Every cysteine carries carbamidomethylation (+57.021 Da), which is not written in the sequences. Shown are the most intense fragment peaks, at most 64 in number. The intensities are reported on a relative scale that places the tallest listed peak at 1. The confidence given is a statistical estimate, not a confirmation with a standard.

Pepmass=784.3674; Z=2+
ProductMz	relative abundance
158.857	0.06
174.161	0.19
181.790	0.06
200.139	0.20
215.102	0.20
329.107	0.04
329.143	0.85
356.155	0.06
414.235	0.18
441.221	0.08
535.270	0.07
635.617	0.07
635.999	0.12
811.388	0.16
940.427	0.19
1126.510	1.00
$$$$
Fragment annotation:
1126.510 → y9
329.143 → b3
215.102 → b2
940.427 → y8
811.388 → y7
535.270 → y5
Possible sequences:
1) VDNIWEEFSTAEK: very high
Modifications: none | Elemental formula: C70H102N16O25 | Mass error: +0.0 ppm | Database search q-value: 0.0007 | Protein match: Nop domain-containing protein (nol-58, O45012) | Residues: 25-37 | Organism: Caenorhabditis elegans | Observed mass: 1566.720 Da | Termini: one end was not made by the enzyme

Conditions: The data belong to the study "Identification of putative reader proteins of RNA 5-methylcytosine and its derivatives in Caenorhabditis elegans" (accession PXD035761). The sample was prepared from Caenorhabditis elegans. Recorded for this sample: material: whole worm lysate, RNA bait pulldown; time: gravid adult; medium: NGM plates with E. coli HB101. The proteins were cleaved with trypsin. Instrument for these spectra: Q Exactive. Note that fragments of known charge are reported as if singly charged.